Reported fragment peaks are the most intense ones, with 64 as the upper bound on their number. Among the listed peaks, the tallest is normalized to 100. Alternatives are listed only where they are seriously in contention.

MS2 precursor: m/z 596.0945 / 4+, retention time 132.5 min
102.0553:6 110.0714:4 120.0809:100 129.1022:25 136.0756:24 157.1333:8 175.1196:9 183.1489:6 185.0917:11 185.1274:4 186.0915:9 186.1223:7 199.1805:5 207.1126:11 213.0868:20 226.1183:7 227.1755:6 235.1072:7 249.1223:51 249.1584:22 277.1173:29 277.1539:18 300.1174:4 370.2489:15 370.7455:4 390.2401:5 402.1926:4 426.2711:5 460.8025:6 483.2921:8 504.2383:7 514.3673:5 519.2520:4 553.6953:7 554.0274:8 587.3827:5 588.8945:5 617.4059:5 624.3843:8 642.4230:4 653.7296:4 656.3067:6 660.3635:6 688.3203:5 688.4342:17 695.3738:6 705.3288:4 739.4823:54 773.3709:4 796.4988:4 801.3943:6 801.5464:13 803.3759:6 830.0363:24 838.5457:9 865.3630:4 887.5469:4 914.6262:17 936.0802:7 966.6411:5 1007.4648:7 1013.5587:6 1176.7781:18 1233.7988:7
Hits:
1. FEFSPDPSK(cam)IPIKVPQLILR (confidence 0.65)
Marked peaks:
102.0553,imm(E)
120.0809,imm(F)
175.1196,y1
185.0917,int SP
199.1805,int LI-CO
207.1126,int FS-CO
213.0868,int PD
226.1183,int PQ
227.1755,int LI
235.1072,int FS
249.1223,a2
277.1173,b2
300.1174,int SPD
370.2489,y6++
483.2921,int PSK(cam)I
514.3673,y4
553.6953,y14+++
554.0274,y14+++ isotope
588.8945,y10++
624.3843,y16+++
642.4230,y5
695.3738,int PDPSK(cam)I
739.4823,y6
830.0363,y14++
838.5457,y7
887.5469,y15++
936.0802,y16++
966.6411,y8
1176.7781,y10

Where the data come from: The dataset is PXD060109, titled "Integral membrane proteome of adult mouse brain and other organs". The sample material stems from Mus musculus. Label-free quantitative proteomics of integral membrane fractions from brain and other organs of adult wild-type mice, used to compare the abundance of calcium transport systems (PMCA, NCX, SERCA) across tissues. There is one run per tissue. The sample: genotype: wild type; material: kidney; extract: integral membrane fraction (carbonate-extracted); time: adult. The sample was digested using trypsin.